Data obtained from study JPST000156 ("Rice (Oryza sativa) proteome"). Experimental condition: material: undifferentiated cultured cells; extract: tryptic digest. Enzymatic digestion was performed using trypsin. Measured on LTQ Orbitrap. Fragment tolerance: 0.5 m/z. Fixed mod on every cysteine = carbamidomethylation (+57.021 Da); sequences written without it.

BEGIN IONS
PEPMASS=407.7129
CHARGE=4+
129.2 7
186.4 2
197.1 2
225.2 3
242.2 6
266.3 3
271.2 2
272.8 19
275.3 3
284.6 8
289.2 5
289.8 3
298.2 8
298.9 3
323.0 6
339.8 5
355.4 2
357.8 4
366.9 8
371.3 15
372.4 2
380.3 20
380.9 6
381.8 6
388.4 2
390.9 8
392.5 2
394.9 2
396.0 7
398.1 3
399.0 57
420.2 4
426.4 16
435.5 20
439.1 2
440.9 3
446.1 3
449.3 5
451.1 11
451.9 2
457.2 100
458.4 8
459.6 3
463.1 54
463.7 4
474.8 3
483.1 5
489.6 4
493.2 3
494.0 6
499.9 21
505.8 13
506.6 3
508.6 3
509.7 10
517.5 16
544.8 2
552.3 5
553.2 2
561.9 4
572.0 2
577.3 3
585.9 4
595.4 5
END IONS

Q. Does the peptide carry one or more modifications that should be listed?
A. No, none.

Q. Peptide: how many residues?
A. Residue count: 13.

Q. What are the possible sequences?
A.
* IKHQHDHHHSPVR (99%)

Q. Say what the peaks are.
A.
  242.2 b2
  371.3 y3
  372.4 y3 M+1
  380.3 b6 2+
  426.4 y7-H2O 2+
  435.5 y7 2+
  463.1 y11 3+
  505.8 y12 3+
  517.5 b8 2+
  595.4 y5

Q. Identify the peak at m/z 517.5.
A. Assignment for m/z 517.5: b8 2+, i.e. the first 8 residues (IKHQHDHH), charge 2+.